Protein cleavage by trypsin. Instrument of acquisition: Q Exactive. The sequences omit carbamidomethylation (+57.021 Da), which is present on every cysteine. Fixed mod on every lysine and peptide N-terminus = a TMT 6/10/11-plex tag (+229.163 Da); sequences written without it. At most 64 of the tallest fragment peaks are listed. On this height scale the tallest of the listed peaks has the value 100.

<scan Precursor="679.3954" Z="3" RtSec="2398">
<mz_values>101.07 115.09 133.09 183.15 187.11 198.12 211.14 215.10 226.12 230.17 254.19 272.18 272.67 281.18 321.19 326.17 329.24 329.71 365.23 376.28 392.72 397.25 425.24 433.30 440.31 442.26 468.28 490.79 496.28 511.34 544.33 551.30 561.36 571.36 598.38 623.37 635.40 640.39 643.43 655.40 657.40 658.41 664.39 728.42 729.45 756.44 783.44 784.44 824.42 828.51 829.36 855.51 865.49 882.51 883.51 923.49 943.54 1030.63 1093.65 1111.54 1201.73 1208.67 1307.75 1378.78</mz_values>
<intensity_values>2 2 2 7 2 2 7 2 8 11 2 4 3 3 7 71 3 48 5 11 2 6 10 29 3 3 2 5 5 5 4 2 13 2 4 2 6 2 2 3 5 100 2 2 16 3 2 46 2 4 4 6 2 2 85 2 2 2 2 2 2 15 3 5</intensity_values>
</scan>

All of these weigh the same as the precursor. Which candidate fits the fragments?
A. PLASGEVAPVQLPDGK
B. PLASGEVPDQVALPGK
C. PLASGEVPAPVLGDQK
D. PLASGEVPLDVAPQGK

D. Counting the matched b and y ions gives 8 for A, 9 for B, 7 for C and 20 for D.

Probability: 99%
Fragment assignments: [(101.07, "imm. Q"), (183.15, "internal PL-CO"), (187.11, "internal DV-CO"), (198.12, "internal PQ-CO"), (211.14, "internal PL"), (215.10, "internal DV"), (226.12, "internal PQ"), (230.17, "intact tag"), (272.67, "y3-NH3^2"), (281.18, "y3^2"), (321.19, "y4-NH3^2"), (326.17, "internal EVP"), (329.71, "y4^2"), (365.23, "y5^2"), (376.28, "y1"), (425.24, "internal VPLD"), (433.30, "y2"), (440.31, "b2"), (496.28, "internal PLDVA"), (511.34, "b3"), (544.33, "y3-NH3"), (561.36, "y3"), (598.38, "b4"), (655.40, "b5"), (658.41, "y4"), (729.45, "y5"), (784.44, "b6"), (828.51, "y6"), (855.51, "a7"), (865.49, "b7-H2O"), (883.51, "b7"), (943.54, "y7"), (1093.65, "b9"), (1208.67, "b10"), (1307.75, "b11"), (1378.78, "b12")]